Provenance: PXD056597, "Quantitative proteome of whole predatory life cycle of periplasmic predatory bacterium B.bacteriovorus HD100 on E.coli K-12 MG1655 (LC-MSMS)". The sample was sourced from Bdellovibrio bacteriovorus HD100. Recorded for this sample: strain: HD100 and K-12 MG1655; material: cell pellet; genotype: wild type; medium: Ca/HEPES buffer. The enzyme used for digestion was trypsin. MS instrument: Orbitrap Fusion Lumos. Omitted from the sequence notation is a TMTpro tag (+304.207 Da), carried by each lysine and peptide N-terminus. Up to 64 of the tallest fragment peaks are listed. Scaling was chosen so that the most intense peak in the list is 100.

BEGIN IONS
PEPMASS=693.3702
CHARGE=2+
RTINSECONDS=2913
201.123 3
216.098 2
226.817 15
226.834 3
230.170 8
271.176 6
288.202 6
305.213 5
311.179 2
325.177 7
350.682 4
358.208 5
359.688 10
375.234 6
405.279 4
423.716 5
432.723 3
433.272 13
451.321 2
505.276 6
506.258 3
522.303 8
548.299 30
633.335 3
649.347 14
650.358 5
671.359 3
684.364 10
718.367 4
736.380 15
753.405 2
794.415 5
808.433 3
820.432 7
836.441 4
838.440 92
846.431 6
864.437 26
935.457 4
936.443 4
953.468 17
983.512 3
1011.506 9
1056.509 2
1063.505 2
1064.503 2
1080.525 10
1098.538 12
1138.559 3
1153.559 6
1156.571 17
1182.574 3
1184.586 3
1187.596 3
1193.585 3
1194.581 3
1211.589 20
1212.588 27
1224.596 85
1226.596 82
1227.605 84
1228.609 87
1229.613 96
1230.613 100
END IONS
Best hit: QDTSQFSIR
P(correct): 99%
Close rivals: none
Mods: only the fixed ones
Molecular formula: C53[13C]7H97N15[15N]2O20
Error: -0.9 ppm
Cleavages seen: 7 of 8
Taxon: Bdellovibrio bacteriovorus
Precursor neutral mass: 1384.726 Da
Stretches of unproven order: I8-R9
Assignments:
271.176  y2-NH3
288.202  y2
305.213  intact tag
358.208  y3-NH3
375.234  y3
405.279  a1
433.272  b1
505.276  y4-NH3
522.303  y4
548.299  b2
633.335  y5-NH3
649.347  b3
650.358  y5
684.364  parent-H2O^2+
718.367  b4-H2O
736.380  b4
820.432  y7-H2O
836.441  a5
838.440  y7
846.431  b5-H2O
864.437  b5
935.457  y8-H2O
936.443  y8-NH3
953.468  y8
983.512  a6
1011.506  b6
1080.525  b7-H2O
1098.538  b7